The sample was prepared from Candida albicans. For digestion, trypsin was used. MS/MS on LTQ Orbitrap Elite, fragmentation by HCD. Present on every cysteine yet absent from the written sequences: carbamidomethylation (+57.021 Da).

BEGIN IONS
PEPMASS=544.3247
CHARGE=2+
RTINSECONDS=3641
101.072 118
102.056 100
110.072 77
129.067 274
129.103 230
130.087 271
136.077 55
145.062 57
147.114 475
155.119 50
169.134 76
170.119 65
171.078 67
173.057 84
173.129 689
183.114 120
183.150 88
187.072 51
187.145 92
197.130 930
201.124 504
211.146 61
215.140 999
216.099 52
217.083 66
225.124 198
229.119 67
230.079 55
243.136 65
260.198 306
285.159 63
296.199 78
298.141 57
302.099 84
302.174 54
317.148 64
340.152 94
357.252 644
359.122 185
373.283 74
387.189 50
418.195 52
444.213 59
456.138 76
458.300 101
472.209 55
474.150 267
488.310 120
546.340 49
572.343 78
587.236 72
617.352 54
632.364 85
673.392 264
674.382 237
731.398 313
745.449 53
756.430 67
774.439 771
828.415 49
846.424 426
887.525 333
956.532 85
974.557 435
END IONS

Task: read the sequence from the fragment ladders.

The precursor m/z of 544.3247 at charge 2+ translates to a neutral mass of 1086.635 Da.

y ions read from the C-terminal end; the starting point is water plus a proton (19.018):
y1 147.114: +128.096 = K
y2 260.198: +113.084 = L/I
y3 357.252: +97.054 = P
y4 458.300: +101.048 = T
y5 572.343: +114.043 = N
y6 673.392: +101.049 = T
y7 774.439: +101.047 = T
y8 887.525: +113.086 = L/I
y9 974.557: +87.032 = S
MH+ exceeds the last y ion by 113.09, corresponding to L/I

b series | from N-terminus | start H+ (1.007):
b2 201.124: +200.117 = a gap that fits L/I + S, or T + V (order open)
b? 731.398: +530.274 = a gap (residues unknown)
MH+ less water exceeds the last b ion by 338.23, corresponding to a gap (residues unknown)

Result: ISITTNTPLK, 1086.628 Da (calculated). These steps cannot tell L from I.

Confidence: near certain, 99%
Annotated peaks:
y1: 147.114
y2: 260.198
y3: 357.252
y4: 458.300
y5: 572.343
y6: 673.392
y7: 774.439
y8: 887.525
y9: 974.557
b2: 201.124
b7: 731.398
y1-H2O: 129.103
y1-NH3: 130.087
y7-H2O: 756.430
b2-H2O: 183.114
b3-H2O: 296.199
a2: 173.129
internal-PL-CO: 183.150
internal-IT-CO: 187.145
internal-IT-H2O: 197.130
internal-PL: 211.146
internal-IT: 215.140
internal-TN: 216.099
internal-SIT: 302.174
internal-TTN: 317.148
internal-TTNT: 418.195